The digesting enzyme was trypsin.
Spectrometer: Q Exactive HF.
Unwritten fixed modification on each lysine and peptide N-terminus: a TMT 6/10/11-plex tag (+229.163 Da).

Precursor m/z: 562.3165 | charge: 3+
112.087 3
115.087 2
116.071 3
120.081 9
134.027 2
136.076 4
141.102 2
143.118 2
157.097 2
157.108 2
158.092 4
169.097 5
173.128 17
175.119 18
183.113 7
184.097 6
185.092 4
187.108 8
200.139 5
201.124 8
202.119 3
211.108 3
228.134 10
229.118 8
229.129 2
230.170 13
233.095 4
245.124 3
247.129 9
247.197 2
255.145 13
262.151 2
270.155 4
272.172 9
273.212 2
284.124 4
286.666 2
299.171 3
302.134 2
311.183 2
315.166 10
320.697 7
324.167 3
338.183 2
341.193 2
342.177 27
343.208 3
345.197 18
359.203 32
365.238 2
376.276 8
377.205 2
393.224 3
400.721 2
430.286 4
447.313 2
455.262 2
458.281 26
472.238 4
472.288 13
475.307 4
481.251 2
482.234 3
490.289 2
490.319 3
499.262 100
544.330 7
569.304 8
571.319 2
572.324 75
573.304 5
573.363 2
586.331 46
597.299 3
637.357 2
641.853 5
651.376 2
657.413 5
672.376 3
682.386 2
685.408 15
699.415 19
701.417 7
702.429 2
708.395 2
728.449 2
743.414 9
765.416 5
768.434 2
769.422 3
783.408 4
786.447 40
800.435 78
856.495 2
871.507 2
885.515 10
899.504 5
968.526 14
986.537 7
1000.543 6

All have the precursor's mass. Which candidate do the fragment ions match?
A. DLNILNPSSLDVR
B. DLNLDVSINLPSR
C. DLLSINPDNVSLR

DLNLDVSINLPSR, choice B.

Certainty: confident, 99%
Fragment ions:
  112.087 immonium R-NH3
  157.097 internal-PS-CO
  157.108 y1-H2O
  158.092 y1-NH3
  169.097 internal-VS-H2O
  173.128 internal-SI-CO
  175.119 y1
  183.113 internal-SI-H2O
  185.092 internal-PS
  187.108 internal-VS
  201.124 internal-SI
  228.134 y4-NH3^2
  229.118 internal-LD
  230.170 cleaved tag
  245.124 y2-NH3
  262.151 y2
  284.124 internal-DVS-H2O
  302.134 internal-DVS
  315.166 internal-SIN
  341.193 y3-H2O
  342.177 y3-NH3
  345.197 b1
  359.203 y3
  430.286 a2
  455.262 y4-NH3
  458.281 b2
  472.288 y4
  544.330 a3
  569.304 y5-NH3
  572.324 b3
  586.331 y5
  657.413 a4
  682.386 y6-NH3
  685.408 b4
  699.415 y6
  768.434 y7-H2O
  769.422 y7-NH3
  783.408 b5-NH3
  786.447 y7
  800.435 b5
  871.507 a6
  885.515 y8
  899.504 b6
  968.526 b7-H2O
  986.537 b7
  1000.543 y9